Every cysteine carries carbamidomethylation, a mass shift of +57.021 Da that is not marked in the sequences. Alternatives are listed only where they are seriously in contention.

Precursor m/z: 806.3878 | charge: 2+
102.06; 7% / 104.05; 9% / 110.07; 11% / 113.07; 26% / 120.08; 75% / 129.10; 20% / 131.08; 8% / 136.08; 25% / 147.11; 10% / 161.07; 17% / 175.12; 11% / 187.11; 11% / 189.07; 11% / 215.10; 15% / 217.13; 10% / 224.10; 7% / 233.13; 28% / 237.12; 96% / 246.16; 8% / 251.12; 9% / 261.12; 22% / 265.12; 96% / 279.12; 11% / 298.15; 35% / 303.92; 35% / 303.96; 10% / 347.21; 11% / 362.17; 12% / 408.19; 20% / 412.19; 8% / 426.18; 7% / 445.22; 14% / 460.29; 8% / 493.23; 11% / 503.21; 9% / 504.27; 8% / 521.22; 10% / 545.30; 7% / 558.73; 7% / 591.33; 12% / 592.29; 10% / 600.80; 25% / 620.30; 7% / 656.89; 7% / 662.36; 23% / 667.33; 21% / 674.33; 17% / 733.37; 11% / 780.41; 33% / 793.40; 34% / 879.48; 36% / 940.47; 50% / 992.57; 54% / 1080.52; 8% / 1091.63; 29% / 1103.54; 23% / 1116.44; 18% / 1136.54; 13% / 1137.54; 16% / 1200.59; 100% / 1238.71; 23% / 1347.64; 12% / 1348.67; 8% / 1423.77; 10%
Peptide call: TYFPYFMAMLTAR
Assignment confidence: near certain
Other possibilities: none
Calculated mass: 1610.7625 Da | Share of listed intensity explained: 53% | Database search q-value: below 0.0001 | Source protein: Thiol S-methyltransferase TMT1B (Tmt1b, Q9DD20) | Order not fixed by the main ion series: T1-Y2
What each peak is: y1 (175.12) | y2 (246.16) | y3 (347.21) | y4 (460.29) | y5 (591.33) | y6 (662.36) | y7 (793.40) | y8 (940.47) | y9 (1103.54) | y10 (1200.59) | y10^2 (600.80) | y11^2 (674.33) | b2 (265.12) | b3 (412.19) | a2 (237.12) | int. PY-CO (233.13) | int. FM-CO (251.12) | int. PY (261.12) | int. FM (279.12) | int. YFP (408.19) | immonium M (104.05) | immonium F (120.08) | immonium Y (136.08)
Likely interfering peptide: GMGGAFVLVLYDEIK (2+), giving y1 (147.11) | b2 (189.07) | y5 (667.33) | b8 (733.37) | y6 (780.41) | y7 (879.48) | y8 (992.57) | y9 (1091.63) | y10 (1238.71)

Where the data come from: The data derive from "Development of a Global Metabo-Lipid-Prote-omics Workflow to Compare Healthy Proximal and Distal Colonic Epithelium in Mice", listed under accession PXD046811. Sample source (organism): Mus musculus. The sample: genotype: wild type; health: healthy. The proteins had been digested by trypsin. The peptide ions were fragmented by HCD; the mass spectrometer was Q Exactive HF-X.